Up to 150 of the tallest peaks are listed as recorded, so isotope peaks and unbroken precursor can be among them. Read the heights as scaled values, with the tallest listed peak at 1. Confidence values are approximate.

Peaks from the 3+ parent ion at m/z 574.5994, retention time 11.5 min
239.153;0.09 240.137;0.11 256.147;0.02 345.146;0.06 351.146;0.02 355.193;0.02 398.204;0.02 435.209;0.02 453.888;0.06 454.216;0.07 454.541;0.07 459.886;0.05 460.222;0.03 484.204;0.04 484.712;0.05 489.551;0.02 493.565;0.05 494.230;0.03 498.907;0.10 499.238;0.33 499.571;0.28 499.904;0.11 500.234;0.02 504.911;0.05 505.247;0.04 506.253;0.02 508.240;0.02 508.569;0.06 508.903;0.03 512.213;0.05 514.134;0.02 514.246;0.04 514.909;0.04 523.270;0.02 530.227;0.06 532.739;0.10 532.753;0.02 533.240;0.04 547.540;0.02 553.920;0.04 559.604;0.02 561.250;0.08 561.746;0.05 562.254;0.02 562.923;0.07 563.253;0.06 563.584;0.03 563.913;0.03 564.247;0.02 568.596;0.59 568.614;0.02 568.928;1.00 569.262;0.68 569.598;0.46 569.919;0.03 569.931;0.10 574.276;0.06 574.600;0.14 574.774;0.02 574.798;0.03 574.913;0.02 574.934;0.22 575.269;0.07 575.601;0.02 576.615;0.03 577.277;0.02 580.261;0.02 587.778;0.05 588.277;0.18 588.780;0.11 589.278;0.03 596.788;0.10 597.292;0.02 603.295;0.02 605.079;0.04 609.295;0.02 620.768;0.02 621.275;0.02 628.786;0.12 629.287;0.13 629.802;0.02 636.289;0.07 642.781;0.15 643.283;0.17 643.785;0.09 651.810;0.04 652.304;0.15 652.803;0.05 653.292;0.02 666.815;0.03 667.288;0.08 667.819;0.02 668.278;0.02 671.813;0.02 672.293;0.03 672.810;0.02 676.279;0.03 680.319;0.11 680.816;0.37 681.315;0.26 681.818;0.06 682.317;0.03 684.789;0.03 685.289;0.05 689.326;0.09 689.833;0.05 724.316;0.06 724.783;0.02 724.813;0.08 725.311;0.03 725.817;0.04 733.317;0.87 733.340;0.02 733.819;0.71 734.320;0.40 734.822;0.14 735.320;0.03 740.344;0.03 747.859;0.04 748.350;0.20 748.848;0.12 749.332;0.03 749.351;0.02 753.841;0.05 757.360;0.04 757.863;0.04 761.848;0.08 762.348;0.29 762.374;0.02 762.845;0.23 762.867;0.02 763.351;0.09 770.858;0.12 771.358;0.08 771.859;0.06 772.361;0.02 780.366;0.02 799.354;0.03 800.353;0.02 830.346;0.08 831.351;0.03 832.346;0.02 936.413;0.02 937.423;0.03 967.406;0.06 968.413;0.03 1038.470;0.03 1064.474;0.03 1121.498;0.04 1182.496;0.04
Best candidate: QKPWSQHYHQGYY
Reliability: almost certain, 99%
Modified residues: none | Chemical formula: C81H104N22O21 | Precursor error: +1.0 ppm | Explained intensity: 66% | Protein: Heterogeneous nuclear ribonucleoprotein U (Hnrnpu, Q8VEK3) | Taxon: Mus musculus | Observed mass: 1720.776 Da | Stretches of unproven order: Q1-K2, S5-Q6, Q10-G11
Fragment ions: 345.146 -> y2, 530.227 -> y4, 667.288 -> y5, 830.346 -> y6, 967.406 -> y7, 484.204 -> y7++, 1182.496 -> y9, 684.789 -> y10++, 733.317 -> y11++, 596.788 -> b9++, 689.326 -> b11++, 770.858 -> b12++, 512.213 -> y4-H2O, 676.279 -> y10-NH3++, 724.316 -> y11-H2O++, 724.813 -> y11-NH3++, 239.153 -> b2-H2O, 240.137 -> b2-NH3, 523.270 -> b4-NH3, 1038.470 -> b8-NH3, 587.778 -> b9-H2O++, 588.277 -> b9-NH3++, 651.810 -> b10-H2O++, 652.304 -> b10-NH3++, 680.319 -> b11-H2O++, 680.816 -> b11-NH3++, 761.848 -> b12-H2O++, 762.348 -> b12-NH3++, 568.596 -> prec-H2O+++, 568.928 -> prec-NH3+++, 574.600 -> prec+++, 636.289 -> internal PWSQH, 799.354 -> internal PWSQHY, 569.262 -> prec-NH3+++ isotope, 569.598 -> prec-NH3+++ 2nd isotope, 569.931 -> prec-NH3+++ 3rd isotope, 588.780 -> b9-NH3++ isotope, 589.278 -> b9-NH3++ 2nd isotope, 597.292 -> b9++ isotope, 652.803 -> b10-NH3++ isotope, 681.315 -> b11-NH3++ isotope, 681.818 -> b11-NH3++ 2nd isotope, 682.317 -> b11-NH3++ 3rd isotope, 685.289 -> y10++ isotope, 689.833 -> b11++ isotope, 725.311 -> y11-NH3++ isotope, 725.817 -> y11-NH3++ 2nd isotope, 733.819 -> y11++ isotope, 734.320 -> y11++ 2nd isotope, 734.822 -> y11++ 3rd isotope, 762.845 -> b12-NH3++ isotope, 763.351 -> b12-NH3++ 2nd isotope, 771.358 -> b12++ isotope, 771.859 -> b12++ 2nd isotope, 772.361 -> b12++ 3rd isotope, 800.353 -> internal PWSQHY isotope, 831.351 -> y6 isotope, 832.346 -> y6 2nd isotope, 968.413 -> y7 isotope

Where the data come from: Sample from Mus musculus. Conditions of this sample: material: liver; extract: endogenous peptide extract. Was there a digestion step? No, the peptides were measured without protease treatment. Instrument = timsTOF HT.